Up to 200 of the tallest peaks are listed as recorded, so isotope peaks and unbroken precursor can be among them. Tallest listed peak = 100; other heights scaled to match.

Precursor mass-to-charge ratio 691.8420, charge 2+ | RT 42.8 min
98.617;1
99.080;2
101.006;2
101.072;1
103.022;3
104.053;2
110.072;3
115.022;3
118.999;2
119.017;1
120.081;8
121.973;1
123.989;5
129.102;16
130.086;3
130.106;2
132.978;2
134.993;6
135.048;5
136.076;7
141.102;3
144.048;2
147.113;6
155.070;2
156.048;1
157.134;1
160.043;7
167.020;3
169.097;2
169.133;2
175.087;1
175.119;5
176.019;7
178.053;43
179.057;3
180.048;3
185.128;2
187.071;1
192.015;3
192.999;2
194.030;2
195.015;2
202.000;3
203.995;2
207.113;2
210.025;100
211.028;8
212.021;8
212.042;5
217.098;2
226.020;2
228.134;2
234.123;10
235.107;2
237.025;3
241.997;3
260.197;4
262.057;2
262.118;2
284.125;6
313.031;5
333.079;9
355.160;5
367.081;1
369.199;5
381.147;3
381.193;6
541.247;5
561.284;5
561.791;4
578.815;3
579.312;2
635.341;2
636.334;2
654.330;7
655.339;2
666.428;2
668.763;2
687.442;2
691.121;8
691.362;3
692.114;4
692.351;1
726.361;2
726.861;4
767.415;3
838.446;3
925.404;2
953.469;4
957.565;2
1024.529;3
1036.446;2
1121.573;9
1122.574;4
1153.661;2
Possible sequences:
1) NFPADAILGDGHR (very high)
PTMs: none; Monoisotopic mass: 1381.6739 Da; Intensity explained: 17%; Cleavages seen: 9 of 12; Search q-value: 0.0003; Protein's organism: Arabidopsis thaliana; Measured neutral mass: 1381.669 Da
Labelled peaks: 175.119 = y1 | 369.199 = y3 | 541.247 = y5 | 654.330 = y6 | 767.415 = y7 | 838.446 = y8 | 953.469 = y9 | 1024.529 = y10 | 1121.573 = y11 | 561.284 = y11++ | 262.118 = b2 | 636.334 = y6-H2O | 234.123 = a2 | 110.072 = immonium H | 120.081 = immonium F | 561.791 = y11++ isotope | 655.339 = y6 isotope | 1122.574 = y11 isotope

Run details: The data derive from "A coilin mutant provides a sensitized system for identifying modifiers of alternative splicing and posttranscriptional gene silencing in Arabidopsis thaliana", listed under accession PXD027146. In terms of species, the sample is from Arabidopsis thaliana. Sample conditions: strain: Col-0; material: seedlings; time: 2 weeks old. Enzyme used for proteolysis: trypsin. Spectra were recorded on Q Exactive using HCD fragmentation.